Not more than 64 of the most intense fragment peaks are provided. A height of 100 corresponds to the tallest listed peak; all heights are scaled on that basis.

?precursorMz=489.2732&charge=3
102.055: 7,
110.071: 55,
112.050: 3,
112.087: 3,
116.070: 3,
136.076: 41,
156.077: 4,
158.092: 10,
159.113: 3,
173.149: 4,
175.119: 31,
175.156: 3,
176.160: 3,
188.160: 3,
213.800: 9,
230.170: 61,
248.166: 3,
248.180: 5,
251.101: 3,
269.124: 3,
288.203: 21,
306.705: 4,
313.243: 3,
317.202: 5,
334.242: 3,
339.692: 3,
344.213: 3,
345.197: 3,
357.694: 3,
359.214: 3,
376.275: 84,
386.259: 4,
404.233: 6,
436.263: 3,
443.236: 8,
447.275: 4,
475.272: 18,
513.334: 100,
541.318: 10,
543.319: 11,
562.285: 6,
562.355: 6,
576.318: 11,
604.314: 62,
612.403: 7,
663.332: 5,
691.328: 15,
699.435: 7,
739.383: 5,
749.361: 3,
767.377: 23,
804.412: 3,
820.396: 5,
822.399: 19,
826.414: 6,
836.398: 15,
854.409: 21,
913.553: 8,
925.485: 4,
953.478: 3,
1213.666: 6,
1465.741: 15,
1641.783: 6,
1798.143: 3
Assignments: 376.275 y1 +K[TMT6plex] | 513.334 y2 +H | 612.403 y3 +V | 306.705 y3^2 | 699.435 y4 +S | 317.202 b1 +[TMT6plex]-S | 404.233 b2 +S | 475.272 b3 +A | 604.314 b4 +E | 767.377 b5 +Y | 854.409 b6 +S | 953.478 b7 +V | 749.361 b5-H2O | 836.398 b6-H2O | 447.275 a3 | 576.318 a4 | 739.383 a5 | 826.414 a6 | 925.485 a7 | 251.101 int. YS | 102.055 imm E | 110.071 imm H | 136.076 imm Y | 230.170 whole tag
Likeliest peptide: [TMT6plex]-SSAEYSVHK[TMT6plex]
Chance of being right: 99%
Alternative assignments: none in contention
Formula: C59[13C]8H106N14[15N]2O20
Precursor error: -0.0 ppm
Backbone bonds with an ion: 8 of 8
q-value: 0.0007

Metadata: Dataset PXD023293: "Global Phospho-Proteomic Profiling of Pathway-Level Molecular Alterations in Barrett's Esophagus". The sample under study is from Homo sapiens. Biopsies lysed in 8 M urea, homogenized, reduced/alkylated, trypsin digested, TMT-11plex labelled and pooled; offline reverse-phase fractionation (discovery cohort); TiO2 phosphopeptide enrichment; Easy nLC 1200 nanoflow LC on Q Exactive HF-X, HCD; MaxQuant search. The sample: material: esophageal biopsy; multiplexed: Barrett's esophagus, paired adjacent normal and non-Barrett's control biopsies. Proteins were subjected to digestion with trypsin. Spectra from Q Exactive HF-X. Fragment m/z values are singly charged equivalents where a charge could be assigned, and as recorded otherwise.